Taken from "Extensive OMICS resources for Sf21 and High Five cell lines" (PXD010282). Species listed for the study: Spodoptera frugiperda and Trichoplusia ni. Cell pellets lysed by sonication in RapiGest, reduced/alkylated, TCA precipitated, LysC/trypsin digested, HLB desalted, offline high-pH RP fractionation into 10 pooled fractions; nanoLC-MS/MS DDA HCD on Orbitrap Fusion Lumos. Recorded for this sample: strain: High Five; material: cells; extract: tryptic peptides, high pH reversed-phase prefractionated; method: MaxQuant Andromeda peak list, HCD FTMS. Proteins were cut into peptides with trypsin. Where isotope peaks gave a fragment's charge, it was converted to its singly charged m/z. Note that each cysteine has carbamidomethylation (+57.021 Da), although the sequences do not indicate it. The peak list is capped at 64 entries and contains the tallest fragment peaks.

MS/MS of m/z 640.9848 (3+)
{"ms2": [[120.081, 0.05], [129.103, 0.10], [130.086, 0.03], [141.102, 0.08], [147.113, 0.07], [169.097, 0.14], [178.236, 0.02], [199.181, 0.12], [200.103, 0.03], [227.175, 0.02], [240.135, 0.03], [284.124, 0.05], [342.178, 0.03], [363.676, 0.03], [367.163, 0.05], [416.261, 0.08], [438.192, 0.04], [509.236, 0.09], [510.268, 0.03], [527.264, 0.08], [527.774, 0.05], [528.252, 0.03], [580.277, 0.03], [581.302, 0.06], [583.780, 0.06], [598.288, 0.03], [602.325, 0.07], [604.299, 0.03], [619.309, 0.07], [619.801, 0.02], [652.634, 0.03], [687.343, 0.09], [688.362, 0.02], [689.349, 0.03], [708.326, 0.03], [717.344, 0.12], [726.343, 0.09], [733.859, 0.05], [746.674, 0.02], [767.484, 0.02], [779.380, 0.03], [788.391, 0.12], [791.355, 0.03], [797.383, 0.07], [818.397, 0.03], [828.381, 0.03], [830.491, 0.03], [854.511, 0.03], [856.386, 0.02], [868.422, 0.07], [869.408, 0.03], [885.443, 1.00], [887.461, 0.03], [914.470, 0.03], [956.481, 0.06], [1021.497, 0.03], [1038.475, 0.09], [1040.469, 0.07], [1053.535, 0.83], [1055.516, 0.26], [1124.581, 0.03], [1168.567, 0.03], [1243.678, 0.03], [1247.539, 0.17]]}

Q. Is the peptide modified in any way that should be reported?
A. The answer is no.

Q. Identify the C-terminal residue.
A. Arginine (R)

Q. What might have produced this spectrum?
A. ESPAAAAQAAPAPADADGALR
Match confidence: 0.99

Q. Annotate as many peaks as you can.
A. y9 = 885.44, y11 = 1053.54, int PA = 169.10, y8 = 788.39, y7 = 717.34, b6-H2O = 509.24, b8 = 726.34, y4 = 416.26, y11++ = 527.26, int PA-CO = 141.10, b9 = 797.38, y6 = 602.33, b10 = 868.42, y10 = 956.48, int PAD = 284.12, b4-H2O = 367.16, b5-H2O = 438.19, int PAA = 240.14, int PAAAAQ = 510.27, b7-H2O = 580.28, int AQ = 200.10, int AAAQ = 342.18, b7 = 598.29, b9-H2O = 779.38, y20-H2O++ = 887.46, b8-H2O = 708.33, y12 = 1124.58, y15-NH3++ = 689.35

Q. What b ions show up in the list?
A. b7, b8, b9 and b10.